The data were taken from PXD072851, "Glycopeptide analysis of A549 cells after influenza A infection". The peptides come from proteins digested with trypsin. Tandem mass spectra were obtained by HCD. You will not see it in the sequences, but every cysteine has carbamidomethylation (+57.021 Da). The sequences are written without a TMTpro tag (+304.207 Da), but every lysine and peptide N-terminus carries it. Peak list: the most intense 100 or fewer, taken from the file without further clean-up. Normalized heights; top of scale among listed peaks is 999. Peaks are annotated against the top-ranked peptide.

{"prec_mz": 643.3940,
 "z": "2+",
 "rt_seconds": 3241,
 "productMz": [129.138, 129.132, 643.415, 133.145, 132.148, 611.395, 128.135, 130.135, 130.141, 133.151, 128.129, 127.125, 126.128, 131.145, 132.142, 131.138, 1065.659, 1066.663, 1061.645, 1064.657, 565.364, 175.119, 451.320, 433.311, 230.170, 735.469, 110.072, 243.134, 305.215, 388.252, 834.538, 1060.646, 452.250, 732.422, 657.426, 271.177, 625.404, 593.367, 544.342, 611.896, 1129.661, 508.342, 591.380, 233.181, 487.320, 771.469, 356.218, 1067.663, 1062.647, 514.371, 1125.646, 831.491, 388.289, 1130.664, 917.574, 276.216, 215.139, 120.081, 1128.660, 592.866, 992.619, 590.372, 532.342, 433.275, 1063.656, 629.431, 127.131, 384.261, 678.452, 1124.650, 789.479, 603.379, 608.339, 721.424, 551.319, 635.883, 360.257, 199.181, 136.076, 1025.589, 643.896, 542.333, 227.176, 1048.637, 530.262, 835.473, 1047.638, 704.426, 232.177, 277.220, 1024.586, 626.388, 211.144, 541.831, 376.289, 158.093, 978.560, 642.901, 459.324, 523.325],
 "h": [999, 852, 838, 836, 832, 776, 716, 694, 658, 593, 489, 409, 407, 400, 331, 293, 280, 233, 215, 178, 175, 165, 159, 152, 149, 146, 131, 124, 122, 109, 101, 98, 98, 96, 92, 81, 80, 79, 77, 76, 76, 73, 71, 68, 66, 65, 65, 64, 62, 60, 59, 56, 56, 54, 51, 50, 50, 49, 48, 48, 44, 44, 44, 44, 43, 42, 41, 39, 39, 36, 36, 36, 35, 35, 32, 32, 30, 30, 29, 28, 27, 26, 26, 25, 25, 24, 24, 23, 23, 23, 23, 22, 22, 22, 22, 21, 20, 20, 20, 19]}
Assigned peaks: 451.32 -> y(1) +K; 508.34 -> y(2) +G; 678.45 -> y(4) +GI; 735.47 -> y(5) +G; 834.54 -> y(6) +V; 452.25 -> b(1) +M(+15.99); 551.32 -> b(2) +V; 608.34 -> b(3) +G; 835.47 -> b(6) +GIG; 433.31 -> y(1)-H2O; 487.32 -> b(2)-CH4SO; 544.34 -> b(3)-CH4SO; 771.47 -> b(6)-CH4SO; 523.33 -> a(2); 611.40 -> precursor-CH4SO++; 305.22 -> intact tag; 126.13 -> reporter ion; 127.13 -> reporter ion; 127.13 -> reporter ion; 128.13 -> reporter ion; 128.14 -> reporter ion; 129.13 -> reporter ion; 129.14 -> reporter ion; 130.14 -> reporter ion; 130.14 -> reporter ion; 131.14 -> reporter ion; 131.15 -> reporter ion; 132.14 -> reporter ion; 132.15 -> reporter ion; 133.15 -> reporter ion; 133.15 -> reporter ion; 611.90 -> precursor-CH4SO++ isotope
Ranking:
1. M(+15.99)VGGIGK (0.75)
2. M(+15.99)VGIGGK (0.15)